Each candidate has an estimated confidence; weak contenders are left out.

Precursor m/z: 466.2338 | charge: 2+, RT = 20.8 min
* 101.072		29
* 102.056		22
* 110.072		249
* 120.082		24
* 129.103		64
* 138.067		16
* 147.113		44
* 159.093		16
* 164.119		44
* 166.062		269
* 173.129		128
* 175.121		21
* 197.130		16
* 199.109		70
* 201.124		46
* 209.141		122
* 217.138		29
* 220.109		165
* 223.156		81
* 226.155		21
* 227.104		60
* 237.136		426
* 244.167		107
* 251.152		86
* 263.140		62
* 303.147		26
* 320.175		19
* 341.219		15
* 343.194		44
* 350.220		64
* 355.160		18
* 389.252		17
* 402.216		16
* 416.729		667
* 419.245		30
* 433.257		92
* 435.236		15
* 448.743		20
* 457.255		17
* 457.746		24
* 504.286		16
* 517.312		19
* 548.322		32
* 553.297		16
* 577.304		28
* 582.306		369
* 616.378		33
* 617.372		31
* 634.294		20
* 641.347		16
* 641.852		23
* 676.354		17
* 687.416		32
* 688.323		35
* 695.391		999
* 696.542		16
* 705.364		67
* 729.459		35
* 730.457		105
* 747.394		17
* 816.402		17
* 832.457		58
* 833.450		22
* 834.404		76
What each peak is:
mz,ion
101.072,Imm-Q
102.056,Imm-E
120.082,Imm-F
129.103,y1-H2O
147.113,y1
199.109,a2
226.155,y2-H2O
227.104,b2
244.167,y2
355.160,b3
577.304,y5
688.323,y6-NH3
705.364,y6
816.402,y7-H2O
834.404,y7
Call: PEQGFEPK
P(correct): 75%

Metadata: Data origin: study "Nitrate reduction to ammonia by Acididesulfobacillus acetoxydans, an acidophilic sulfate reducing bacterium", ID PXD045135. The sample was obtained from Acididesulfobacillus acetoxydans. Recorded for this sample: strain: DSM 29876; material: cells; medium: anoxic basal medium with glycerol and yeast extract; time: mid-exponential phase; treatment: nitrate as electron acceptor (20 mM nitrate). For digestion, trypsin was used. Which instrument and fragmentation? Orbitrap Exploris 480 and HCD.